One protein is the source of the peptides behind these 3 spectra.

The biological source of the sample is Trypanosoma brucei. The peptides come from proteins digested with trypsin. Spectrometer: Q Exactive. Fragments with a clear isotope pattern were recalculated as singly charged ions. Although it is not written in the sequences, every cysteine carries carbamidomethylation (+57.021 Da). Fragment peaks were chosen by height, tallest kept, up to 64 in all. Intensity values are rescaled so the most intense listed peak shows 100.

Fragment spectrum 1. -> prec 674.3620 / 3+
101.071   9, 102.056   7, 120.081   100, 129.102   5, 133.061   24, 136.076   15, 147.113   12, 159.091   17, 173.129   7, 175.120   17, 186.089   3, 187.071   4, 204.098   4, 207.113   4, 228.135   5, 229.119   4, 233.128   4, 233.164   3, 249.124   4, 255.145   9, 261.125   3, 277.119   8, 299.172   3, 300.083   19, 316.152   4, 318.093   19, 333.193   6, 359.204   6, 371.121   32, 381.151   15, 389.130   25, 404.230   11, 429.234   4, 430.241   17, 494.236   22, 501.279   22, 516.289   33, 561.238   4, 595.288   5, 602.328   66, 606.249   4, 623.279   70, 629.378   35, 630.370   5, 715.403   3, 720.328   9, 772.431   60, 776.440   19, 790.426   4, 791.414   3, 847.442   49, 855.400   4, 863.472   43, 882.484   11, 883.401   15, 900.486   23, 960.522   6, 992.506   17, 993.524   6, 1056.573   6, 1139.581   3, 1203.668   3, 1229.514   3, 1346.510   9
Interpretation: VTDLLEFFGVQGITAASPR
Match confidence: 0.99
Ion assignments:
101.071   9 [imm. Q], 102.056   7 [imm. E], 120.081   100 [imm. F], 129.102   5 [unknown], 133.061   24 [unknown], 136.076   15 [unknown], 147.113   12 [unknown], 159.091   17 [unknown], 173.129   7 [a2], 175.120   17 [y1], 186.089   3 [unknown], 187.071   4 [unknown], 204.098   4 [unknown], 207.113   4 [y4-NH3(2+)], 228.135   5 [unknown], 229.119   4 [unknown], 233.128   4 [unknown], 233.164   3 [unknown], 249.124   4 [unknown], 255.145   9 [y2-NH3], 261.125   3 [unknown], 277.119   8 [unknown], 299.172   3 [int QGI], 300.083   19 [unknown], 316.152   4 [b3], 318.093   19 [unknown], 333.193   6 [unknown], 359.204   6 [y3], 371.121   32 [unknown], 381.151   15 [unknown], 389.130   25 [unknown], 404.230   11 [unknown], 429.234   4 [b4], 430.241   17 [y4], 494.236   22 [unknown], 501.279   22 [y5], 516.289   33 [unknown], 561.238   4 [unknown], 595.288   5 [unknown], 602.328   66 [y6], 606.249   4 [unknown], 623.279   70 [unknown], 629.378   35 [unknown], 630.370   5 [unknown], 715.403   3 [y7], 720.328   9 [unknown], 772.431   60 [y8], 776.440   19 [unknown], 790.426   4 [unknown], 791.414   3 [unknown], 847.442   49 [unknown], 855.400   4 [unknown], 863.472   43 [unknown], 882.484   11 [y9-H2O], 883.401   15 [unknown], 900.486   23 [y9], 960.522   6 [unknown], 992.506   17 [unknown], 993.524   6 [unknown], 1056.573   6 [y11], 1139.581   3 [unknown], 1203.668   3 [y12], 1229.514   3 [unknown], 1346.510   9 [unknown]

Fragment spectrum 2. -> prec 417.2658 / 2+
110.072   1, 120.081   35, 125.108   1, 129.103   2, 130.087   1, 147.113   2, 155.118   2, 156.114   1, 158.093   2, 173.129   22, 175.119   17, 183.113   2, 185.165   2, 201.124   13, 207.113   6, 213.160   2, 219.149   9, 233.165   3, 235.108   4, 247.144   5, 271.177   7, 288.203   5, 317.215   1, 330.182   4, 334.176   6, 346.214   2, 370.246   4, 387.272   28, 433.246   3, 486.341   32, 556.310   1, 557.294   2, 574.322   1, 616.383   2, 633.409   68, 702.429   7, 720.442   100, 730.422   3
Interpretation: ISFVVLR
Match confidence: 0.99
Ion assignments:
110.072   1 [unknown], 120.081   35 [imm. F], 125.108   1 [unknown], 129.103   2 [unknown], 130.087   1 [unknown], 147.113   2 [unknown], 155.118   2 [unknown], 156.114   1 [unknown], 158.093   2 [y1-NH3], 173.129   22 [a2], 175.119   17 [y1], 183.113   2 [b2-H2O], 185.165   2 [int VL-CO], 201.124   13 [b2], 207.113   6 [int SF-CO], 213.160   2 [int VL], 219.149   9 [int FV-CO], 233.165   3 [unknown], 235.108   4 [int SF], 247.144   5 [int FV], 271.177   7 [y2-NH3], 288.203   5 [y2], 317.215   1 [unknown], 330.182   4 [b3-H2O], 334.176   6 [int SFV], 346.214   2 [int FVV], 370.246   4 [y3-NH3], 387.272   28 [y3], 433.246   3 [int SFVV], 486.341   32 [y4], 556.310   1 [unknown], 557.294   2 [unknown], 574.322   1 [unknown], 616.383   2 [y5-NH3], 633.409   68 [y5], 702.429   7 [y6-H2O], 720.442   100 [y6], 730.422   3 [unknown]

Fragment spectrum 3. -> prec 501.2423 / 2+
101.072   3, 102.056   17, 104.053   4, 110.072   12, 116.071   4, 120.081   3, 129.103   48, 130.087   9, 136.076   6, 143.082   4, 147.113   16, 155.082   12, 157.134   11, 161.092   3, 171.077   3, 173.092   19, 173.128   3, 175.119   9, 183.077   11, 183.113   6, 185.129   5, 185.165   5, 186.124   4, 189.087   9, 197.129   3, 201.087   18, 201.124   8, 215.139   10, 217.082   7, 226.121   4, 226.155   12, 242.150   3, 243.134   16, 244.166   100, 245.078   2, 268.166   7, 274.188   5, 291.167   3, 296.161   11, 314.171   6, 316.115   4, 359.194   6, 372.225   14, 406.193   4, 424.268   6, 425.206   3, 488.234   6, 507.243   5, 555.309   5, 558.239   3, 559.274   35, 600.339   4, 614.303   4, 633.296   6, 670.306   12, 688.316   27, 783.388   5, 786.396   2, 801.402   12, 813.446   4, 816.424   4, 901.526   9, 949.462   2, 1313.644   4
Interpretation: EALEAEDPK
Match confidence: 0.99
Ion assignments:
101.072   3 [unknown], 102.056   17 [a1], 104.053   4 [unknown], 110.072   12 [unknown], 116.071   4 [unknown], 120.081   3 [unknown], 129.103   48 [y1-H2O], 130.087   9 [y1-NH3], 136.076   6 [unknown], 143.082   4 [unknown], 147.113   16 [y1], 155.082   12 [unknown], 157.134   11 [int AL-CO], 161.092   3 [unknown], 171.077   3 [unknown], 173.092   19 [a2], 173.128   3 [unknown], 175.119   9 [unknown], 183.077   11 [b2-H2O], 183.113   6 [unknown], 185.129   5 [int AL], 185.165   5 [unknown], 186.124   4 [unknown], 189.087   9 [unknown], 197.129   3 [unknown], 201.087   18 [b2], 201.124   8 [unknown], 215.139   10 [int LE-CO], 217.082   7 [int ED-CO], 226.121   4 [unknown], 226.155   12 [y2-H2O], 242.150   3 [unknown], 243.134   16 [int LE], 244.166   100 [y2], 245.078   2 [int ED], 268.166   7 [unknown], 274.188   5 [unknown], 291.167   3 [unknown], 296.161   11 [b3-H2O], 314.171   6 [b3], 316.115   4 [int AED], 359.194   6 [y3], 372.225   14 [unknown], 406.193   4 [unknown], 424.268   6 [unknown], 425.206   3 [b4-H2O], 488.234   6 [y4], 507.243   5 [unknown], 555.309   5 [unknown], 558.239   3 [unknown], 559.274   35 [y5], 600.339   4 [unknown], 614.303   4 [unknown], 633.296   6 [unknown], 670.306   12 [y6-H2O], 688.316   27 [y6], 783.388   5 [y7-H2O], 786.396   2 [unknown], 801.402   12 [y7], 813.446   4 [unknown], 816.424   4 [unknown], 901.526   9 [unknown], 949.462   2 [unknown], 1313.644   4 [unknown]

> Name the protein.
asparagine--tRNA ligase (Tb04.1H19.630, Q584F6).

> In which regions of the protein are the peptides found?
VTDLLEFFGVQGITAASPR (109-127), EALEAEDPK (206-214), ISFVVLR (333-339).

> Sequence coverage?
Residues covered: 35; residues in the protein: 746; coverage: 5%.